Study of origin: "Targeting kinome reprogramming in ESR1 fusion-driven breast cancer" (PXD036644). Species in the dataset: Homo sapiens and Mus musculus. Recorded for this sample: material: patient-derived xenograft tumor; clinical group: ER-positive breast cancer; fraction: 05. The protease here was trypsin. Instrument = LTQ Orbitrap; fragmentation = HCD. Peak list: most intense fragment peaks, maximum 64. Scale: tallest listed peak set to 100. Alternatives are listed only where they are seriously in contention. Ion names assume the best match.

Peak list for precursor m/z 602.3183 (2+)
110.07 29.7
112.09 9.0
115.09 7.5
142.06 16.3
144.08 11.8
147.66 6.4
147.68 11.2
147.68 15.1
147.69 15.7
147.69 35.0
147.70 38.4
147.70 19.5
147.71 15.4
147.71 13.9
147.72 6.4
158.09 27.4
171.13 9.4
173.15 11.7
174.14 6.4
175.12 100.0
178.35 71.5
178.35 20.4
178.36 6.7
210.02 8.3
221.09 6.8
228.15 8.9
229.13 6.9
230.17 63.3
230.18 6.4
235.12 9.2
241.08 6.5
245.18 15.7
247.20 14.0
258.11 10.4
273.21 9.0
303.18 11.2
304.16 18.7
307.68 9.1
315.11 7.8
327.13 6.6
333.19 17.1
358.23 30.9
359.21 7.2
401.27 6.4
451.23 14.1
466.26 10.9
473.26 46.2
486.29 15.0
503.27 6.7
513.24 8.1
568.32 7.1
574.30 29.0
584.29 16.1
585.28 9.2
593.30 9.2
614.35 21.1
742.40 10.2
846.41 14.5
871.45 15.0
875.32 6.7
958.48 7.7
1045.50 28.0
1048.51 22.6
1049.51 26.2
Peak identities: 175.12 = y1; 333.19 = y3; 846.41 = y7; 358.23 = b1; 486.29 = b2; 614.35 = b3; 742.40 = b4; 871.45 = b5; 958.48 = b6; 158.09 = y1-NH3; 229.13 = y2-NH3; 112.09 = imm. R-NH3; 230.17 = cleaved tag
Shortlist:
- (tmt)-QQQQESAR [secure, 99%]
Modifications: a TMT 6/10/11-plex tag on the N-terminus
Molecular formula: C45[13C]4H83N16[15N]O18
Explained intensity: 30%
Cleavages seen: 7 of 7